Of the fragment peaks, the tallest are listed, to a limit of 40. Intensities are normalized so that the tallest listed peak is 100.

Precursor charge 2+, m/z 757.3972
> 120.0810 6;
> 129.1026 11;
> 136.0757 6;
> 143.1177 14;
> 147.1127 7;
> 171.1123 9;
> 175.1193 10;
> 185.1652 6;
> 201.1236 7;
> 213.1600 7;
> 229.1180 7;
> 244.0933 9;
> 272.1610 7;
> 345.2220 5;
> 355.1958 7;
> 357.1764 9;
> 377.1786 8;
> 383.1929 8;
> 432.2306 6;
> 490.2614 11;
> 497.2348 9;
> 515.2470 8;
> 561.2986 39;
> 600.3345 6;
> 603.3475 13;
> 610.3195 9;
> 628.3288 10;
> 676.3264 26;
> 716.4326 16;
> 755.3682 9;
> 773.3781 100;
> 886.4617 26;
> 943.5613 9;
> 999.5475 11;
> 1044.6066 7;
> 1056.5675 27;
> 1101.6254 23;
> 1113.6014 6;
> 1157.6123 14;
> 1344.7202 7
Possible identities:
  LDQTGILPN(+0.98)SEIGR	99%
Chemical formula: C64H108N18O24
Calculated mass: 1512.7784 Da
Error: +1.0 ppm
Bond coverage: 10 of 13
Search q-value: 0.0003
Precursor neutral mass: 1512.780 Da
Residues the ladder does not order: L1-D2, S10-E11, I12-G13
Assigned peaks: internal GI-CO at 143.1177 | internal GI at 171.1123 | y1 at 175.1193 | a2 at 201.1236 | b2 at 229.1180 | internal DQ at 244.0933 | internal TGI at 272.1610 | y3 at 345.2220 | b3 at 357.1764 | b5-H2O at 497.2348 | b5 at 515.2470 | y5 at 561.2986 | a6 at 600.3345 | b6-H2O at 610.3195 | b6 at 628.3288 | y6 at 676.3264 | y7-H2O at 755.3682 | y7 at 773.3781 | y8 at 886.4617 | y9 at 999.5475 | y10 at 1056.5675 | y11 at 1157.6123

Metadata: The origin of the sample is Maribacter sp. MAR_2009_72. Experimental condition: strain: MAR_2009_72 (DSM 29384); material: cells; medium: HaHa_100V with 0.3 g/L casamino acids; treatment: galactose; dose: 2 g/L; time: harvest at OD600 0.25. Digestion enzyme: trypsin. The mass spectrometer used was Q Exactive HF, with HCD as the fragmentation method.